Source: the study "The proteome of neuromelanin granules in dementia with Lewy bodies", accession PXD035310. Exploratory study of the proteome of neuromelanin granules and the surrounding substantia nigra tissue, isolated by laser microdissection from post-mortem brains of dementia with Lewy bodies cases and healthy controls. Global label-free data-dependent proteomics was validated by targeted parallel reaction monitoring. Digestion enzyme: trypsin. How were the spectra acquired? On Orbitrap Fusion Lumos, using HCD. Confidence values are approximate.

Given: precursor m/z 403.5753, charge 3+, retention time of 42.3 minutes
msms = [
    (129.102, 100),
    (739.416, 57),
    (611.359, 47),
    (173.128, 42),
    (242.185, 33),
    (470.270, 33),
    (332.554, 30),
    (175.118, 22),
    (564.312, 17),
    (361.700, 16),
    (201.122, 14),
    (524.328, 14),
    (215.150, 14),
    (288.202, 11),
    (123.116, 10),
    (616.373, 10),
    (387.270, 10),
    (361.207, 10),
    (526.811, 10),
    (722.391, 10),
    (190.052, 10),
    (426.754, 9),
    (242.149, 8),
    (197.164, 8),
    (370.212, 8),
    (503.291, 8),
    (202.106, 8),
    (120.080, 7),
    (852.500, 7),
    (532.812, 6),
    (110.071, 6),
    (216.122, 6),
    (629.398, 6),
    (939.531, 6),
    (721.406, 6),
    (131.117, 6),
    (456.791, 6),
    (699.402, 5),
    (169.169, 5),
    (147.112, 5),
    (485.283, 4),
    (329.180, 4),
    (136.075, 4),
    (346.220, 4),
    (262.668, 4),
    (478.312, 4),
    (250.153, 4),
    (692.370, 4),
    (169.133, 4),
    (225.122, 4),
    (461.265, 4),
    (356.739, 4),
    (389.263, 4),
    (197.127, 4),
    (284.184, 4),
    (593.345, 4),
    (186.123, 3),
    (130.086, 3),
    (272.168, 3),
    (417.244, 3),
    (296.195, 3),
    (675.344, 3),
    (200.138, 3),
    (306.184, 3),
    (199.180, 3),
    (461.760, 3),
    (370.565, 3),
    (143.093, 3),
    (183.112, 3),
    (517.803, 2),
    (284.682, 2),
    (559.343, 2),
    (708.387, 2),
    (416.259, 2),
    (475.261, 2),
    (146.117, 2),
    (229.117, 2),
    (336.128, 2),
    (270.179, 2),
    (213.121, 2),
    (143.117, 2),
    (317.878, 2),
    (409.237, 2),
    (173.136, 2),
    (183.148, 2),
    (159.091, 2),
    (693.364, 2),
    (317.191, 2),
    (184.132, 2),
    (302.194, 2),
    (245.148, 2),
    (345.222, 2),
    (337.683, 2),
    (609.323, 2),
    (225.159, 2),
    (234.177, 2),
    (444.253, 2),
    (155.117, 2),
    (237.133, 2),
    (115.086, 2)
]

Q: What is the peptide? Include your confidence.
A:
1) (cam)-VLSIQSHVIR (prob. 85%)

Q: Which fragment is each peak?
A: 110.07 [imm. H], 129.10 [a1], 173.13 [LS-28 internal], 175.12 [y1], 183.11 [LS-18 internal], 201.12 [LS internal], 237.13 [HV internal], 242.15 [IQ internal], 242.19 [a2], 262.67 [y4^2], 270.18 [b2], 288.20 [y2], 306.18 [y5^2], 329.18 [SIQ internal], 361.21 [y6-18^2], 361.70 [y6-17^2], 370.21 [y6^2], 387.27 [y3], 426.75 [y7^2], 461.76 [y8-17^2], 470.27 [y8^2], 517.80 [b9^2], 524.33 [y4], 526.81 [y9^2], 593.35 [y5-18], 611.36 [y5], 721.41 [y6-18], 722.39 [y6-17], 739.42 [y6], 852.50 [y7], 939.53 [y8]

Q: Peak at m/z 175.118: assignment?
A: The peak at m/z 175.118 comes from y1, that is, the last residue (R), charge 1+.

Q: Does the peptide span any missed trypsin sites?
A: It has none.